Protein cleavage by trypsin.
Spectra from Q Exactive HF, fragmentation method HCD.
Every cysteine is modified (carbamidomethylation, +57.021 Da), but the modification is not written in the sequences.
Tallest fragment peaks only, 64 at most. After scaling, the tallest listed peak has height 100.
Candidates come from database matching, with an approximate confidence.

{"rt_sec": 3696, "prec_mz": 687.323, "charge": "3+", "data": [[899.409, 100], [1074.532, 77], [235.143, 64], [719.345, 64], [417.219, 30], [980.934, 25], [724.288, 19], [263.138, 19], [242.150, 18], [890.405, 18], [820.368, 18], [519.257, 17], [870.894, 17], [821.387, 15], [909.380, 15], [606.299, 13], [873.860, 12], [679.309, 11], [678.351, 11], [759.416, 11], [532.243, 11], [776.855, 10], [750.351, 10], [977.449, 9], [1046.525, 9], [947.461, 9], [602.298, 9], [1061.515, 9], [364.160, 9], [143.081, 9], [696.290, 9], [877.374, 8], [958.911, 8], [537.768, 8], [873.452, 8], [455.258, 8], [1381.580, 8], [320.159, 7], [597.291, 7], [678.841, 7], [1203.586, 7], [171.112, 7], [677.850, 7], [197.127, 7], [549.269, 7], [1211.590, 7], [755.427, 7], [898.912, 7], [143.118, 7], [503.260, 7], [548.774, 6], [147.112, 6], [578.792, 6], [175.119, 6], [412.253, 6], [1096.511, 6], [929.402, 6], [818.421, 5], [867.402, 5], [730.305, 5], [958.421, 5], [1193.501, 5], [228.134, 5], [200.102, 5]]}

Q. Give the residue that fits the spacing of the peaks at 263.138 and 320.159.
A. The match is glycine (G): gap 57.021, residue mass 57.021.

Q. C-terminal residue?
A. Arginine, symbol R.

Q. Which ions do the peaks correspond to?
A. 143.081 -> AA internal; 143.118 -> VA-28 internal; 171.112 -> VA internal; 175.119 -> y1; 228.134 -> GVA internal; 235.143 -> a2; 242.150 -> VAA internal; 263.138 -> b2; 320.159 -> b3; 364.160 -> PEH internal; 417.219 -> y4; 532.243 -> y5; 537.768 -> y11^2; 606.299 -> y12^2; 679.309 -> y6; 719.345 -> y14^2; 750.351 -> y7; 776.855 -> y15^2; 820.368 -> y16^2; 821.387 -> y8; 870.894 -> y17^2; 890.405 -> y18-18^2; 899.409 -> y18^2; 980.934 -> y19^2; 1074.532 -> y11; 1211.590 -> y12

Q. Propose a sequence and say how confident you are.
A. VYGTSDPEHPGVAAFN[Deamidated]GQGR
Estimated confidence: 0.99